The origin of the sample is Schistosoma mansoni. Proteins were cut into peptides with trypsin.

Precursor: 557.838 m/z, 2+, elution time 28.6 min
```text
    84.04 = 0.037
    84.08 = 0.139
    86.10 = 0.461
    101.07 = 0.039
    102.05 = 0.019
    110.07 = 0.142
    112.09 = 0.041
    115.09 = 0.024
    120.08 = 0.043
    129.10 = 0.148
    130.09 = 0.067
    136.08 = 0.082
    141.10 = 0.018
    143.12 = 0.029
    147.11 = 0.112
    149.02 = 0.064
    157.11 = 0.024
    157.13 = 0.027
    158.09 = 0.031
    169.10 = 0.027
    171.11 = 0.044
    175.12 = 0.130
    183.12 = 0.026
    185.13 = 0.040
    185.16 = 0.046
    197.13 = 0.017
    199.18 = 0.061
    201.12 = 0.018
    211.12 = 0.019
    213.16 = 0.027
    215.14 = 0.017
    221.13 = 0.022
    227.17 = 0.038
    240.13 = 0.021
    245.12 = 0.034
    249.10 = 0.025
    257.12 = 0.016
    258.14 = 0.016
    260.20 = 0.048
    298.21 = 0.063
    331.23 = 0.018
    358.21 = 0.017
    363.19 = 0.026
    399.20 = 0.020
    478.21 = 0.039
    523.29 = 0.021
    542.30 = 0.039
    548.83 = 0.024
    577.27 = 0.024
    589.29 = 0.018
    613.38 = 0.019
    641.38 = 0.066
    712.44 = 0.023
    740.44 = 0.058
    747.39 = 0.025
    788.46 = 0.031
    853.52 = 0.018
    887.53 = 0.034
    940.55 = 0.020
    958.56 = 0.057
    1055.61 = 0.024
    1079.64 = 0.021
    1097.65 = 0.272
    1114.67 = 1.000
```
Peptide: RAVSQVVLSR, 99%
Mods: none; Explained intensity: 54%; Bond coverage: 8 of 9
Fragment ions: immonium Q-NH3 (84.04) | immonium L/I (86.10) | immonium Q (101.07) | immonium R-NH3 (112.09) | y1-H2O+ (157.11) | y1-NH3+ (158.09) | y1+ (175.12) | b2-NH3+ (211.12) | int AVS-H2O (240.13) | y2-NH3+ (245.12) | int AVS (258.14) | y3-NH3+ (358.21) | b5+ (542.30) | prec-H2O++ (548.83) | a6+ (613.38) | b6+ (641.38) | a7+ (712.44) | b7+ (740.44) | y7+ (788.46) | b8+ (853.52) | y8+ (887.53) | b9+ (940.55) | y9+ (958.56) | prec+ (1114.67)